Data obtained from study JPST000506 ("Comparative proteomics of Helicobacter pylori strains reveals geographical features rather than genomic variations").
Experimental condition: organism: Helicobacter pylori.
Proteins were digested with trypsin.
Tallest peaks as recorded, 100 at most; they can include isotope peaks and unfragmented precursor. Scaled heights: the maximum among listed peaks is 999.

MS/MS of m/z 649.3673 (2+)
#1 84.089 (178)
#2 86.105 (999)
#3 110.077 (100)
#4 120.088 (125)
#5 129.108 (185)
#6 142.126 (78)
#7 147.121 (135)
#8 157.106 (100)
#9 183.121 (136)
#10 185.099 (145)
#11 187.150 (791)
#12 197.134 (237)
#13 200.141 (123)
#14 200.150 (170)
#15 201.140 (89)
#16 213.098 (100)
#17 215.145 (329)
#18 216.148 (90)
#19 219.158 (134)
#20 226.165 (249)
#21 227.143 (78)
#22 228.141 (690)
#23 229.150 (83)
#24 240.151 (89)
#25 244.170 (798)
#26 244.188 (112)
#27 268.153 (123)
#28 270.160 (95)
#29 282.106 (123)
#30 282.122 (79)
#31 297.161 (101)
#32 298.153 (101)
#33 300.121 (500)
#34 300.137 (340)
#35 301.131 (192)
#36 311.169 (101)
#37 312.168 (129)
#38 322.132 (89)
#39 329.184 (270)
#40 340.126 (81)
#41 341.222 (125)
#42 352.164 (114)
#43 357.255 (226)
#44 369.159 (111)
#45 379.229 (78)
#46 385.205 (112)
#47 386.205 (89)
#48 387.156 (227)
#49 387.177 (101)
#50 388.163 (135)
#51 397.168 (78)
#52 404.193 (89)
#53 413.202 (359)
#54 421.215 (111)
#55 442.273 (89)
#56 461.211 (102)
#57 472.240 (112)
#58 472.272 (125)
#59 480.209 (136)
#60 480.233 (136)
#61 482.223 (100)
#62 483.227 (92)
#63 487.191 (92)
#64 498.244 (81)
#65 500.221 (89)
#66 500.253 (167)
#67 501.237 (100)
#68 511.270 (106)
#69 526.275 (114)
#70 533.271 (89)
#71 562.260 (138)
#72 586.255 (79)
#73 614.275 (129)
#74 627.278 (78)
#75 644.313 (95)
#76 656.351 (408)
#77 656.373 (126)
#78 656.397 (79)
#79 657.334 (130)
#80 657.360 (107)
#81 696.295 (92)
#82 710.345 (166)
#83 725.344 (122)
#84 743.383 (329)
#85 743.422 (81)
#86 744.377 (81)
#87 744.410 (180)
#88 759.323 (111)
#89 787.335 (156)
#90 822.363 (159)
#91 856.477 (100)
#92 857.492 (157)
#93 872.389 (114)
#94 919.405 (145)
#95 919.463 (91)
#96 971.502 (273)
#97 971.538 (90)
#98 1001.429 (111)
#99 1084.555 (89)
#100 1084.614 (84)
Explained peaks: a2 (187.150) | b2-H2O (197.134) | b2 (215.145) | b2 M+1 (216.148) | y2-NH3 (227.143) | y2 (244.170) | int PSD-H2O (282.106) | int PSD (300.121) | int TIN-H2O (311.169) | int TIN (329.184) | int INL (341.222) | y3 (357.255) | int LSPS (385.205) | int SPSD (387.156) | int PSDL (413.202) | b4 (442.273) | y4 (472.272) | y6 (656.351) | y7 (743.383) | y7 M+1 (744.377) | y8 (856.477)
Best hit: ITINLSPSDLPK, 0.98
Modified residues: none | Calculated monoisotopic mass: 1296.7289 Da | Share of listed intensity explained: 33% | Bond coverage: 7 of 11 | Neutral mass: 1296.720 Da